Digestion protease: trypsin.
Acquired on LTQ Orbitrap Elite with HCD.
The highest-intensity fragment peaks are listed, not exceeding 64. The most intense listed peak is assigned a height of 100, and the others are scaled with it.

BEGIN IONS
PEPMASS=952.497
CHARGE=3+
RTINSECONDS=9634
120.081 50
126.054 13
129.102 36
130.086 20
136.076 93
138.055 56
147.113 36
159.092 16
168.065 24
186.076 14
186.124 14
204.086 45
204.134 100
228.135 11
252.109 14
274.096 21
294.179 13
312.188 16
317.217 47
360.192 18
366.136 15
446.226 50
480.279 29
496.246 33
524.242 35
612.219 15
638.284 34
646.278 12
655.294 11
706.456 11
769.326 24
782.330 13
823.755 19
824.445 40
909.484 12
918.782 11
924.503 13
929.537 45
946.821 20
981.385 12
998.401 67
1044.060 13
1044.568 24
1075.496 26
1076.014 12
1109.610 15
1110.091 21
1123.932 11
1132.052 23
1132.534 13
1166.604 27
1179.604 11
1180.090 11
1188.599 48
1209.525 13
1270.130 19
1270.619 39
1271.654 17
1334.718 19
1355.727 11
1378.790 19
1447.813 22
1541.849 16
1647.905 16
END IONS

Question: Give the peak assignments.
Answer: 204.13 (y2+), 136.08 (imm Y), 998.40 (b10+), 1188.60 (b22++), 317.22 (y3+), 929.54 (y16++), 129.10 (y1-H2O+), 147.11 (y1+), 524.24 (b5+), 638.28 (b6+), 480.28 (y4+), 1166.60 (y21++), 1075.50 (b20++), 769.33 (b7+), 1044.57 (y19++ 13C), 1132.05 (b21++), 1447.81 (y12+), 946.82 (parent-NH3+++), 130.09 (y1-NH3+), 1334.72 (y11+), 1270.13 (b23++), 1647.91 (y14+), 312.19 (int. PIT), 1109.61 (y20++), 186.12 (y2-H2O+), 252.11 (int. HN), 1044.06 (y19++), 294.18 (int. PIT-H2O), 646.28 (b13-H2O++), 981.39 (b10-NH3+), 1179.60 (b22-H2O++), 655.29 (b13++), 1180.09 (b22-NH3++), 706.46 (y6+)

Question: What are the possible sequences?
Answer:
  TDGLHNMGGDPITVIDEIRDLLYIGK | almost certain

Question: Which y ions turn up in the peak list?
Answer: y1, y2, y3, y4, y6, y11, y12, y14, y16, y19, y20 and y21.